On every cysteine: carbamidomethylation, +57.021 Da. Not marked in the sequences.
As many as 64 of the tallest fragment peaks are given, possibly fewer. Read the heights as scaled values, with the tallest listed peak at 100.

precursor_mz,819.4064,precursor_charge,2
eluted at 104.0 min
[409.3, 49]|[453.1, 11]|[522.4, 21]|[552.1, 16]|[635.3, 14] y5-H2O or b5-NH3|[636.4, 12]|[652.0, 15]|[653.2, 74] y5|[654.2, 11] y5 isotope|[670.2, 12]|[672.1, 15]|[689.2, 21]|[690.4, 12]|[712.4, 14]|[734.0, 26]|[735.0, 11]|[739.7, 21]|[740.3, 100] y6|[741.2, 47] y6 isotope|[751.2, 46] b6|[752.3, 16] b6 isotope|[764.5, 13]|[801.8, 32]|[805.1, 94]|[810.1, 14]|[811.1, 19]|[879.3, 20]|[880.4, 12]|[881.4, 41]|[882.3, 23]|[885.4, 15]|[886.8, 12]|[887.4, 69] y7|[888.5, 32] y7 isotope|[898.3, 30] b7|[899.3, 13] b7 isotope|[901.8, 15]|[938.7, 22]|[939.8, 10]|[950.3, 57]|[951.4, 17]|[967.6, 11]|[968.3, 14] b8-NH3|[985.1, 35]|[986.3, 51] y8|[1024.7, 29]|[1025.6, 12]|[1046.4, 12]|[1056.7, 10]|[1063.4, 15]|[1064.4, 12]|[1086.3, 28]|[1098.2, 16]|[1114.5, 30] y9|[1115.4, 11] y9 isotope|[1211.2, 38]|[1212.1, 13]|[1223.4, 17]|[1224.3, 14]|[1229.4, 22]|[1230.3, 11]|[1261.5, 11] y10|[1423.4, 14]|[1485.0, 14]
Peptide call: DNFFQVFSPVFER[Label:13C(6)]
ID confidence: almost certain
Modifications: a heavy SILAC label on R13 | Formula: C72[13C]6H106N18O21 | Monoisotopic mass: 1636.7981 Da | Precursor mass error: +0.1 ppm | Share of listed intensity explained: 36% | Bonds covered: 6 of 12 | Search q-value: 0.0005 | From protein: DnaJ homolog subfamily C member 2 (Dnajc2, P54103) | Protein's organism: Mus musculus

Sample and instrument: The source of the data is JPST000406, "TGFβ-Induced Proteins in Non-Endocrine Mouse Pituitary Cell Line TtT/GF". Organism(s): Mus musculus. Sample details: strain: TtT/GF; material: cultured cells; silac mix: vehicle (light) and SB431542 TGFβ receptor I inhibitor (heavy); fraction: fraction 2. Peptides were generated by digestion with trypsin. For these measurements the instrument was LTQ Orbitrap. Fragments were measured at unit resolution, so match them within 0.5 m/z.